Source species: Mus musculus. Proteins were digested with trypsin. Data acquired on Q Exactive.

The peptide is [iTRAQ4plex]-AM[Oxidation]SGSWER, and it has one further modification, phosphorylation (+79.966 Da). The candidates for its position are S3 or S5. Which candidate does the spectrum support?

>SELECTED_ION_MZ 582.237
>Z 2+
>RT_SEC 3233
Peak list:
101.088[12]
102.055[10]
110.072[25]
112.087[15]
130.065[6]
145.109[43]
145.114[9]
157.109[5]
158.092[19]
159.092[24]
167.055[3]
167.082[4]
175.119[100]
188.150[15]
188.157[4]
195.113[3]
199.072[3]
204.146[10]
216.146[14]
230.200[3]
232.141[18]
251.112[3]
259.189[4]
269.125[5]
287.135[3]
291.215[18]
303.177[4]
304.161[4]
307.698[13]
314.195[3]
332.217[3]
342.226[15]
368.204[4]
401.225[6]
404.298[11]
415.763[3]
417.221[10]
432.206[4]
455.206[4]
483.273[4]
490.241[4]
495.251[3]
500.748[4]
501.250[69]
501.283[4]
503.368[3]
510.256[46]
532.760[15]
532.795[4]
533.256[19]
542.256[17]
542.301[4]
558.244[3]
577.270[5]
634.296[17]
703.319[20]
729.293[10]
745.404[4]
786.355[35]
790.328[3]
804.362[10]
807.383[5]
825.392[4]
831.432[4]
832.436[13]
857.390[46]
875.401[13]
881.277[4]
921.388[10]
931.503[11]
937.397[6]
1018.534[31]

The modification is on S3: [iTRAQ4plex]-AM[Oxidation]S[Phospho]GSWER. The signal assigned to y4 at 577.270 and y5 at 634.296 is compatible with S3 and not with S5.

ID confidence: firm
Ion assignments: {"immonium E": 102.06, "immonium R-NH3": 112.09, "cleaved tag": 145.11, "y1-H2O": 157.11, "y1-NH3": 158.09, "immonium W": 159.09, "y1": 175.12, "a1": 188.15, "b1": 216.15, "y2-NH3": 287.14, "y2": 304.16, "b3-H3PO4": 432.21, "y3": 490.24, "y4": 577.27, "y5": 634.30, "y6-H3PO4": 703.32}